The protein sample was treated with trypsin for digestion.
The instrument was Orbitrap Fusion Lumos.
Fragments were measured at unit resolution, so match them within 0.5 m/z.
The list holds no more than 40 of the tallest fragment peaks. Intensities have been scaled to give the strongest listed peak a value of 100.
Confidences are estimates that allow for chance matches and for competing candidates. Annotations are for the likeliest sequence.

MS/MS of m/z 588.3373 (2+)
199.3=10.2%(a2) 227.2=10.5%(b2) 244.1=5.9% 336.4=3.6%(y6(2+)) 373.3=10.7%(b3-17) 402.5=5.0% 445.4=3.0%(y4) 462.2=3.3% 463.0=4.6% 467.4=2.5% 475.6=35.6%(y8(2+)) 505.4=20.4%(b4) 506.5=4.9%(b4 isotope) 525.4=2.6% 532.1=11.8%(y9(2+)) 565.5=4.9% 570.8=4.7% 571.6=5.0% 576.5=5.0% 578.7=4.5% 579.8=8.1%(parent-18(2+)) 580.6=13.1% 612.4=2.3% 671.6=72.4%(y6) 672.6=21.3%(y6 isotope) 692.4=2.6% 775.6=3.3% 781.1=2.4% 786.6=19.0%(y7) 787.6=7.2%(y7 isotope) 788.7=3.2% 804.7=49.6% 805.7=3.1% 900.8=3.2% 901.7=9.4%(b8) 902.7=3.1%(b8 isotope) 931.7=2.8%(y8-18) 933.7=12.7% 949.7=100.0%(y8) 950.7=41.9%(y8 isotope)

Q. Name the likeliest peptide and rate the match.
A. LIYDPEGIKK
Match probability: 0.99